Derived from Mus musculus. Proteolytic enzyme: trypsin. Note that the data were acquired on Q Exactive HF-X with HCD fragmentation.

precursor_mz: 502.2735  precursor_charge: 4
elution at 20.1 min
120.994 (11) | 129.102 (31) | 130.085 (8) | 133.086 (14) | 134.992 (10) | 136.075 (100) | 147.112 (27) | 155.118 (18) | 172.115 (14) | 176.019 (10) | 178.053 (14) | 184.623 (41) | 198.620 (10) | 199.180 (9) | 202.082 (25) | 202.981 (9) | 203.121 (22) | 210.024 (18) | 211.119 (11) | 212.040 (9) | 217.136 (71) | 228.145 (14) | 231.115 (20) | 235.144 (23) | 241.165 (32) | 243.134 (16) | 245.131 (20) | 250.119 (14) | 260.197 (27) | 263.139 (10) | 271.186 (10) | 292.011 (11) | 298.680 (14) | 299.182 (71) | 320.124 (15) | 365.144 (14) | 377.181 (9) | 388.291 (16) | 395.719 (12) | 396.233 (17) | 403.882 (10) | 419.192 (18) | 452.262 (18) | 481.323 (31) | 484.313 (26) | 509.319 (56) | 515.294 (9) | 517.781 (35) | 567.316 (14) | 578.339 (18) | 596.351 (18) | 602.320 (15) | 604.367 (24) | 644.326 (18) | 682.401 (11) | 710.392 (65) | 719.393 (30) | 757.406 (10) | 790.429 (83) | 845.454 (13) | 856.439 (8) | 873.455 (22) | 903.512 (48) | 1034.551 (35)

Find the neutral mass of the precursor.
2005.065 Da, i.e. (m/z − 1.00728) × 4.

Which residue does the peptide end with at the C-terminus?
Lysine, K.

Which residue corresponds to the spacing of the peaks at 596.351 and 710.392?
The difference is 114.041, which corresponds to asparagine (N), residue mass 114.043.

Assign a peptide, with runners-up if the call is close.
#1 ARAPISNYVMLADTDKIK: very high

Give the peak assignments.
y1-H2O = 129.10, y1-NH3 = 130.09, Y immonium = 136.08, y1 = 147.11, b4^2+ = 198.62, int. SN = 202.08, int. VM-CO = 203.12, b2-NH3 = 211.12, int. ML-CO = 217.14, b2 = 228.15, int. VM = 231.12, int. YV-CO = 235.14, int. ML = 245.13, y2 = 260.20, int. YV = 263.14, a3 = 271.19, b6^2+ = 298.68, b3 = 299.18, int. SNY = 365.14, int. NYV = 377.18, y3 = 388.29, y7^2+ = 395.72, b4 = 396.23, y8^2+ = 452.26, a5 = 481.32, b5 = 509.32, y9^2+ = 517.78, y10^2+ = 567.32, b6-H2O = 578.34, b6 = 596.35, y5 = 604.37, a7 = 682.40, b7 = 710.39, y6 = 719.39, y7 = 790.43, y15-H2O^2+ = 845.45, b8-NH3 = 856.44, b8 = 873.46, y8 = 903.51, y9 = 1034.55

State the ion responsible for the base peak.
At m/z 136.075: Y immonium, corresponding to the immonium ion of tyrosine.

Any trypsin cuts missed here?
It contains 2, located after R2 and K16.